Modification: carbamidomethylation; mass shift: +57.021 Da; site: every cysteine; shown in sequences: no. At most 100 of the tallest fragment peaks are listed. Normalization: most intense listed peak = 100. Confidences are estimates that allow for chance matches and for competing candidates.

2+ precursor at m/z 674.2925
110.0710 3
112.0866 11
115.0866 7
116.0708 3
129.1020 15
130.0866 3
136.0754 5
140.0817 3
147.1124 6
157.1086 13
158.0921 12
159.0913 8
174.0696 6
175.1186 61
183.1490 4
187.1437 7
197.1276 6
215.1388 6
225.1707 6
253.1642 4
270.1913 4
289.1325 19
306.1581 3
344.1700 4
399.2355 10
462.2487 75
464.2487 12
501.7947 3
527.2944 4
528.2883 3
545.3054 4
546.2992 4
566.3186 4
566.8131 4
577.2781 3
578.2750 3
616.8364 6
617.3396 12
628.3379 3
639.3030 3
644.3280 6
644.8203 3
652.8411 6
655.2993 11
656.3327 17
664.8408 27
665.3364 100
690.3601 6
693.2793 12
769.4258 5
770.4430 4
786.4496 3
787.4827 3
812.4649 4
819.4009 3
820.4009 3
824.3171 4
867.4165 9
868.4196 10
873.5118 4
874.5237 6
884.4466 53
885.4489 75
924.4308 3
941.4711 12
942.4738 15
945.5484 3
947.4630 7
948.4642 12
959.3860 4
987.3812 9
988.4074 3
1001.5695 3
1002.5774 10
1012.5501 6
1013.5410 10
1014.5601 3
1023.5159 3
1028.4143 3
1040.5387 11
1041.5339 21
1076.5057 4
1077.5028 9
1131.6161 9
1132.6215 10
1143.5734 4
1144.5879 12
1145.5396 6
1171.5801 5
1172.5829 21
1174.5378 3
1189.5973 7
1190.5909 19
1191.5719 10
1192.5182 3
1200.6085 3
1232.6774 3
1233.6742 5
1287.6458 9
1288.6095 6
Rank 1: RYEEDMYWR
Conf.: fairly high, 90%
Mass error: -0.7 ppm
Intensity explained: 15%
Bonds covered: 5 of 8
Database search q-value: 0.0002
Precursor neutral mass: 1346.570 Da
Assigned peaks: 175.1186 -> y1; 655.2993 -> y4; 1028.4143 -> y7; 693.2793 -> b5; 824.3171 -> b6; 987.3812 -> b7; 157.1086 -> y1-18; 158.0921 -> y1-17; 344.1700 -> y2-17; 959.3860 -> a7; 112.0866 -> imm. R-17; 136.0754 -> imm. Y; 159.0913 -> imm. W
Further peaks fit a co-eluting peptide: RLEQEIDGVMR (2+), giving 270.1913 -> b2; 306.1581 -> y2; 399.2355 -> b3; 462.2487 -> y4; 527.2944 -> b4; 656.3327 -> b5; 690.3601 -> y6; 819.4009 -> y7; 884.4466 -> b7; 947.4630 -> y8

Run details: Organisms in this study: Homo sapiens and Mus musculus. Sample details: strain: C57BL/6; material: cerebellum; genotype: wild type; extract: whole tissue lysate (8 M urea); method: Orbitrap Exploris 480. Protein digestion was performed with trypsin. Which fragmentation method? HCD.